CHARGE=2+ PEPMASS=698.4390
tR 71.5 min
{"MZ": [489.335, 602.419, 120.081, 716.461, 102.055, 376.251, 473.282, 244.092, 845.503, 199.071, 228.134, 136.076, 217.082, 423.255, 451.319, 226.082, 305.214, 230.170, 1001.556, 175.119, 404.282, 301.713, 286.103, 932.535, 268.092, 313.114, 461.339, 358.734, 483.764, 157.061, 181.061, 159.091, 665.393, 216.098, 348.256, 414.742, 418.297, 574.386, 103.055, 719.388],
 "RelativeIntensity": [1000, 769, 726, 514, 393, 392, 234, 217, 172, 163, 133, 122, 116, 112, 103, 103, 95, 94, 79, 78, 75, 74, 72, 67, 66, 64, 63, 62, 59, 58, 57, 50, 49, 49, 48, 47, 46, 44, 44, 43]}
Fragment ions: [(305.214, "cleaved tag"), (418.297, "b1"), (451.319, "y1"), (461.339, "a2"), (489.335, "b2"), (719.388, "b4")]
Proposed sequence: (tmtpro)-LADDILK(tmtpro)
Conf.: 0.60
Close rivals: (tmtpro)-ALINQTK(tmtpro), probability 0.10
Precursor neutral mass: 1394.863 Da

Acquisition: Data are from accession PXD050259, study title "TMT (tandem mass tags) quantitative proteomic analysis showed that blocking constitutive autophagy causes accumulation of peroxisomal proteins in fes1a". The sample was obtained from Arabidopsis thaliana. Experimental condition: material: seedlings; medium: MS solid medium. Protein cleavage by trypsin. MS instrument: Q Exactive HF | fragmentation: HCD.